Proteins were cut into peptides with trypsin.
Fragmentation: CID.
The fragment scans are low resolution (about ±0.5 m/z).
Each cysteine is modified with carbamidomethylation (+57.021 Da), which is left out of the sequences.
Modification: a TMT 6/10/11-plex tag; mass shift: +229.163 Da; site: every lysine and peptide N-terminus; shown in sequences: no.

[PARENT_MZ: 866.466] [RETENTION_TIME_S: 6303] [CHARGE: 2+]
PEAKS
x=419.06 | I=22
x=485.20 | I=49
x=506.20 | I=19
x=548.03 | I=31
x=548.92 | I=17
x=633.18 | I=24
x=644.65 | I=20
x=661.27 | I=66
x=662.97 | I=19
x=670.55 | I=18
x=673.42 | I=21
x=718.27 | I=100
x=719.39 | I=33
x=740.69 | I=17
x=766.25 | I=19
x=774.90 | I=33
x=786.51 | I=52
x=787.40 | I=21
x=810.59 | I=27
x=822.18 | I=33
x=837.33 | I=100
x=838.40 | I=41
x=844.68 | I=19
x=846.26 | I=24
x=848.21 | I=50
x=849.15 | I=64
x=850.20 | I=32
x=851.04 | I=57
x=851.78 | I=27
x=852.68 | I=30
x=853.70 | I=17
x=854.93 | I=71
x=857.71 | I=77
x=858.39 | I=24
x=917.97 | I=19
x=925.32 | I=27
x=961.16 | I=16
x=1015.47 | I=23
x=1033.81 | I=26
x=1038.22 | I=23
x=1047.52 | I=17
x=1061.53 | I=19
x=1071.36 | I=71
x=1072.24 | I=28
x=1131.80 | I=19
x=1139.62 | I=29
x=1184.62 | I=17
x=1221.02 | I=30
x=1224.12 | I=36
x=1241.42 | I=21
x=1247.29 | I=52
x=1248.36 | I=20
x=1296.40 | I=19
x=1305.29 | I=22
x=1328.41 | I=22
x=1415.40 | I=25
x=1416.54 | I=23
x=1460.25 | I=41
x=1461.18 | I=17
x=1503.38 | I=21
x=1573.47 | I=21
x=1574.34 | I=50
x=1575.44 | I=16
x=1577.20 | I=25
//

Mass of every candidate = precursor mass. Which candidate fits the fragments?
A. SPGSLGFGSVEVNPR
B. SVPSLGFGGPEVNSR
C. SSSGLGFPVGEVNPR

Best fit: C

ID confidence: 99%
Fragment annotation:
485.20 y4
548.03 b4
633.18 a5
661.27 b5
718.27 b6
719.39 b6+i
857.71 precursor-H2O(2+)
1061.53 b9
1071.36 y10
1072.24 y10+i
1184.62 y11
1241.42 y12
1247.29 b11
1248.36 b11+i
1328.41 y13
1415.40 y14
1416.54 y14+i